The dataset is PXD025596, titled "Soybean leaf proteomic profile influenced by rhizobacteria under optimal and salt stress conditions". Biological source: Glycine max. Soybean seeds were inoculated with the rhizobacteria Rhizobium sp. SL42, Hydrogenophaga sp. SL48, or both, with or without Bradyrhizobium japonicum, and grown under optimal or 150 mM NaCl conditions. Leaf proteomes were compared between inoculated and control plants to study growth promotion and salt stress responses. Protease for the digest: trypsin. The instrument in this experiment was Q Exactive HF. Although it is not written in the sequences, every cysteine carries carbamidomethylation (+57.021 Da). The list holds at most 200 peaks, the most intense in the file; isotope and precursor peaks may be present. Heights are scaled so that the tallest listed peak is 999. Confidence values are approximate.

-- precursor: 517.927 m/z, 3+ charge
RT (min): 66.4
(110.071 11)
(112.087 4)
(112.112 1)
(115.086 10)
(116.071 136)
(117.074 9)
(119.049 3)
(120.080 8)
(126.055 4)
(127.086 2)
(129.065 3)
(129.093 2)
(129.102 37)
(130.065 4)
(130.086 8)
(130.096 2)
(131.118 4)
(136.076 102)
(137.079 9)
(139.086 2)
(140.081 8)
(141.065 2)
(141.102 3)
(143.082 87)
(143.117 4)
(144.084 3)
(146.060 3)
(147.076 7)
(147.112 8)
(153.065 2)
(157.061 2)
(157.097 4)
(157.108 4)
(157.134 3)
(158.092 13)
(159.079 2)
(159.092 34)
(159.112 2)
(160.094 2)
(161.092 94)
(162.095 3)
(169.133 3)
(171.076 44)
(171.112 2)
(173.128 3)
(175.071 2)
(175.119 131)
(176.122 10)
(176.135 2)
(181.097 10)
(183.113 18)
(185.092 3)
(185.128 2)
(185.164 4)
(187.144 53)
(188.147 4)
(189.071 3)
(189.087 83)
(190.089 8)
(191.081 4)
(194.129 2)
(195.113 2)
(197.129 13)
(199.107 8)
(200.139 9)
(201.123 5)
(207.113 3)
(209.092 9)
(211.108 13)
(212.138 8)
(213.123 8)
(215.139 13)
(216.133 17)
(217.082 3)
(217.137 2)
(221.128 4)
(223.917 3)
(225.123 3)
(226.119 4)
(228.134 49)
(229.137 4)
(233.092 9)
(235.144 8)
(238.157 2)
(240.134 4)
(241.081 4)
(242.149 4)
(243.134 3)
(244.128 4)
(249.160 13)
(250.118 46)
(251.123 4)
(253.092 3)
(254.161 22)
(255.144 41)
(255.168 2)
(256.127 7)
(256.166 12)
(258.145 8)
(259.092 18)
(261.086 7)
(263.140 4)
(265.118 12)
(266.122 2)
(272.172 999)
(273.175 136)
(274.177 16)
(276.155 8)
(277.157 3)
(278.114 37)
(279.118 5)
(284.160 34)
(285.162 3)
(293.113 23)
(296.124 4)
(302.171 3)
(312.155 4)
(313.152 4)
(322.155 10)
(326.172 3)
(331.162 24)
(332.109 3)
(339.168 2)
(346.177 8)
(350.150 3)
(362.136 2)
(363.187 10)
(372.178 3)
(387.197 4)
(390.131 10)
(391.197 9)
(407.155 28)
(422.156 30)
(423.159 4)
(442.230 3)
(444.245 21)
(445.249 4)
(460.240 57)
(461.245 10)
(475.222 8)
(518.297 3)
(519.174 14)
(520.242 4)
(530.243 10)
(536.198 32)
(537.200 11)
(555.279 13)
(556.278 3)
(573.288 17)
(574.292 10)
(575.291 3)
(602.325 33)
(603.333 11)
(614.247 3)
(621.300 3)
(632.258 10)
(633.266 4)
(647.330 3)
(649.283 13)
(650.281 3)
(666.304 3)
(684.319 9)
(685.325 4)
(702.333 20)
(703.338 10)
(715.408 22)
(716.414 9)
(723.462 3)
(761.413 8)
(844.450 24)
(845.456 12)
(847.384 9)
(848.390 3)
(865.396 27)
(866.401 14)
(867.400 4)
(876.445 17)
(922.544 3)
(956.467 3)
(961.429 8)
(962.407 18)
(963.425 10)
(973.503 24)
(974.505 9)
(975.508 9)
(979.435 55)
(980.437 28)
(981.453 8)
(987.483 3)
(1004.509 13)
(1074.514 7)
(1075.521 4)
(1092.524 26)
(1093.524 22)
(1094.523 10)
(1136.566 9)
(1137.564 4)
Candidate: STLNYEEISKDPR [very strong]
PTMs: none
Formula: C66H106N18O25
Explained intensity: 67%
Bond coverage: 10 of 12
Neutral mass: 1550.759 Da
What each peak is: 112.087 -> Imm-R-NH3 | 136.076 -> Imm-Y | 137.079 -> Imm-Y+i | 157.108 -> y(1)-H2O | 158.092 -> y(1)-NH3 | 161.092 -> a(2) | 162.095 -> a(2)+i | 171.076 -> b(2)-H2O | 173.128 -> IS-CO internal | 175.119 -> y(1) | 176.122 -> y(1)+i | 183.113 -> IS-H2O internal | 187.144 -> TL-CO internal | 188.147 -> TL-CO internal+i | 189.087 -> b(2) | 190.089 -> b(2)+i | 197.129 -> TL-H2O internal | 200.139 -> LN-CO internal | 201.123 -> IS internal | 215.139 -> TL internal | 216.133 -> SK internal | 217.137 -> SK internal+i | 225.123 -> EI-H2O internal | 228.134 -> LN internal | 229.137 -> LN internal+i | 241.081 -> EE-H2O internal | 243.134 -> EI internal | 244.128 -> KD internal | 250.118 -> NY-CO internal | 251.123 -> NY-CO internal+i | 254.161 -> y(2)-H2O | 255.144 -> y(2)-NH3 | 259.092 -> EE internal | 265.118 -> YE-CO internal | 266.122 -> YE-CO internal+i | 272.172 -> y(2) | 273.175 -> y(2)+i | 274.177 -> y(2)+2i | 278.114 -> NY internal | 279.118 -> NY internal+i | 284.160 -> b(3)-H2O | 285.162 -> b(3)-H2O+i | 293.113 -> YE internal | 302.171 -> b(3) | 313.152 -> SKD-H2O internal | 331.162 -> SKD internal | 372.178 -> EEI internal | 387.197 -> y(3) | 391.197 -> LNY internal | 407.155 -> NYE internal | 422.156 -> YEE internal | 423.159 -> YEE internal+i | 444.245 -> ISKD internal | 445.249 -> ISKD internal+i | 520.242 -> LNYE internal | 536.198 -> NYEE internal | 537.200 -> NYEE internal+i | 602.325 -> y(5) | 603.333 -> y(5)+i | 715.408 -> y(6) | 716.414 -> y(6)+i | 844.450 -> y(7) | 845.456 -> y(7)+i | 956.467 -> y(8)-NH3 | 973.503 -> y(8) | 974.505 -> y(8)+i | 975.508 -> y(8)+2i | 1136.566 -> y(9) | 1137.564 -> y(9)+i